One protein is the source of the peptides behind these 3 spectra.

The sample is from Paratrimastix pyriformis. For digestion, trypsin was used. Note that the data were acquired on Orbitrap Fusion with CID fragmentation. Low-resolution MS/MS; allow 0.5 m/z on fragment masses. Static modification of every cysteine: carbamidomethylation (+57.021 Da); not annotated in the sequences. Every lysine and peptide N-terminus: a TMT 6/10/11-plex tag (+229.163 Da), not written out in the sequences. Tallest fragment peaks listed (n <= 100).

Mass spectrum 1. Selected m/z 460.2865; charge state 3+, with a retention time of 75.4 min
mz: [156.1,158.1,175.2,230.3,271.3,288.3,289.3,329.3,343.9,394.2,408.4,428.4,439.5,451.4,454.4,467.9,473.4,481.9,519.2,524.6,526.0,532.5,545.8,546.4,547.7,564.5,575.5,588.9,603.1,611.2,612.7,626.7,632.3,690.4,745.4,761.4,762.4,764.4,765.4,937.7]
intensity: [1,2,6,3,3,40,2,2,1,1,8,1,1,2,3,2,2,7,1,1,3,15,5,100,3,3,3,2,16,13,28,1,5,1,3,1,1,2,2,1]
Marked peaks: 175.2 [y1+], 288.3 [y2+], 564.5 [y4+], 526.0 [y6++], 408.4 [b3++], 481.9 [b4++], 546.4 [b5++], 603.1 [b6++], 271.3 [y2-NH3+], 454.4 [precursor-H2O+++]
Hits:
* VKEFELR | 0.99

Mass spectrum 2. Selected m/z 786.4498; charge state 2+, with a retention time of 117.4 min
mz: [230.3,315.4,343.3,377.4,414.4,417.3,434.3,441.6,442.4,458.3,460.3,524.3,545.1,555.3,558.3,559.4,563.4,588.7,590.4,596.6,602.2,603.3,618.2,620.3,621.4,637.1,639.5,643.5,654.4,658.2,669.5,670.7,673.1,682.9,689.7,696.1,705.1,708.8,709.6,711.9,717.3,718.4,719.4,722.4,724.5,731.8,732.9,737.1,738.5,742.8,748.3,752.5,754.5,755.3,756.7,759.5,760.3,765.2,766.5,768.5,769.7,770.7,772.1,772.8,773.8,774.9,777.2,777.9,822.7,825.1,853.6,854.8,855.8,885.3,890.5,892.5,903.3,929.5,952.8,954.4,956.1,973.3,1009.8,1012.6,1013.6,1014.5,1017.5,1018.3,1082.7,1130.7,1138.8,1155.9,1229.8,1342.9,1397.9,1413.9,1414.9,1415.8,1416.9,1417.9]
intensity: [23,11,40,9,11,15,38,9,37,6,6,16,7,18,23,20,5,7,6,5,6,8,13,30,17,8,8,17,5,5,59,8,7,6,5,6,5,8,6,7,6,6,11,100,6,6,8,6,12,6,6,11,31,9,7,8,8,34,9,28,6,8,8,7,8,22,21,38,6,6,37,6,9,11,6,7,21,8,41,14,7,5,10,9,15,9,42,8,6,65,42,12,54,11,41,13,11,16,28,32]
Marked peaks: 434.3 [y4+], 563.4 [y5+], 620.3 [y6+], 719.4 [y7+], 903.3 [y9+], 1017.5 [y10+], 1130.7 [y11+], 1229.8 [y12+], 343.3 [b1+], 442.4 [b2+], 555.3 [b3+], 669.5 [b4+], 853.6 [b6+], 952.8 [b7+], 1009.8 [b8+], 1138.8 [b9+], 1397.9 [b12+], 417.3 [y4-NH3+], 545.1 [y5-H2O+], 603.3 [y6-NH3+], 315.4 [a1+], 414.4 [a2+], 777.9 [precursor-H2O++], 1018.3 [y10+ M+1]
Hits:
* LVLNIAVGESGDR | 0.99

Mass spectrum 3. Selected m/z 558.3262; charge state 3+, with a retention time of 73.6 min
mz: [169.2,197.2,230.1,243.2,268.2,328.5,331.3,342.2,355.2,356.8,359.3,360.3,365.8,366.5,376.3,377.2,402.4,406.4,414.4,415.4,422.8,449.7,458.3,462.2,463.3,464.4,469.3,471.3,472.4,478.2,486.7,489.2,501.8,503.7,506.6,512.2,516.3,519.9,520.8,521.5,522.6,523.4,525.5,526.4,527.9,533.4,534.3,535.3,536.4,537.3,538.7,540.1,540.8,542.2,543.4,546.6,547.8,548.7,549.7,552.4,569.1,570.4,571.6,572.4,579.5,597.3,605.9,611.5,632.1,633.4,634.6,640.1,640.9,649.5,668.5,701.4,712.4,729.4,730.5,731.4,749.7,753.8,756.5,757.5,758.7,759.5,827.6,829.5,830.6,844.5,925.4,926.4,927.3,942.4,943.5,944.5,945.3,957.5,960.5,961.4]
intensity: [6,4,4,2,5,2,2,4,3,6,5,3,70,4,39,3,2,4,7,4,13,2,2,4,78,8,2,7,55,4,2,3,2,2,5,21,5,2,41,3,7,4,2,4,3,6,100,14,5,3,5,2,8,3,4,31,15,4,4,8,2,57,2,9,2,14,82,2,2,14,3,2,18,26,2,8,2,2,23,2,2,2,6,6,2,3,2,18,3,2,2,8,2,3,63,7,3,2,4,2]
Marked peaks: 376.3 [y1+], 463.3 [y2+], 534.3 [y3+], 633.4 [y4+], 730.5 [y5+], 365.8 [y5++], 844.5 [y6+], 422.8 [y6++], 471.3 [b2+], 572.4 [b3+], 701.4 [b4+], 829.5 [b5+], 943.5 [b6+], 472.4 [b6++], 520.8 [b7++], 570.4 [b8++], 605.9 [b9++], 359.3 [y1-NH3+], 516.3 [y3-H2O+], 649.5 [b10++ or y10-H2O++], 552.4 [precursor-H2O+++], 377.2 [y1+ M+1], 464.4 [y2+ M+1], 535.3 [y3+ M+1], 731.4 [y5+ M+1], 830.6 [b5+ M+1], 944.5 [b6+ M+1]
Hits:
* QLTEQNPVASK | 0.99

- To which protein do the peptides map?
  60S ribosomal protein L11 (PAPYR_9402, A0ABQ8UFL0).

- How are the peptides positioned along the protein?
  LVLNIAVGESGDR (60-72), QLTEQNPVASK (82-92), VKEFELR (129-135).

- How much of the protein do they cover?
  6%, that is 31 of 489 residues.